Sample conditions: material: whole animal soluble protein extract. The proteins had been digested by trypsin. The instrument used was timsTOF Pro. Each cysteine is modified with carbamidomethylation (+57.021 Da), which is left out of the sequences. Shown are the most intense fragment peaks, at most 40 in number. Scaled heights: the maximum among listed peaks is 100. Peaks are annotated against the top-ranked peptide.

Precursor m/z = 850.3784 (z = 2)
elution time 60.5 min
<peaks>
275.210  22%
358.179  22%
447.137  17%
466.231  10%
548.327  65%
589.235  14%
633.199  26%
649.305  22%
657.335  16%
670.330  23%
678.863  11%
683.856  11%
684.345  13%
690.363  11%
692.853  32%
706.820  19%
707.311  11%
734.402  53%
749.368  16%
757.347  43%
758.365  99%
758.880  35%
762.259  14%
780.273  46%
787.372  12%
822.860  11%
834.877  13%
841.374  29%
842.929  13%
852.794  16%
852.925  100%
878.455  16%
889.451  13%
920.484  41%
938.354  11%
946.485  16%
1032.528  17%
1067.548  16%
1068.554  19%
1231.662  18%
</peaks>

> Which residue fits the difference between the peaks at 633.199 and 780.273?
Delta = 147.074; match: phenylalanine (F) (residue mass 147.068).

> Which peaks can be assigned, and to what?
275.21 -> y2; 447.14 -> int. TDDD; 548.33 -> y4; 633.20 -> b6; 649.31 -> y9++; 706.82 -> y10++; 734.40 -> y5; 757.35 -> y11++; 762.26 -> b7-H2O; 780.27 -> b7; 841.37 -> parent-H2O++; 920.48 -> y6; 1067.55 -> y7; 1068.55 -> y7 13C

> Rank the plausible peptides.
GETDDDFWWCIKK 99%

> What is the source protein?
Adenosylhomocysteinase (EDS130_LOCUS4973, A0A814U6Y0, Adineta ricciae), residues 209 to 221 (shared; other genes: 12).

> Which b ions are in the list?
b6 and b7.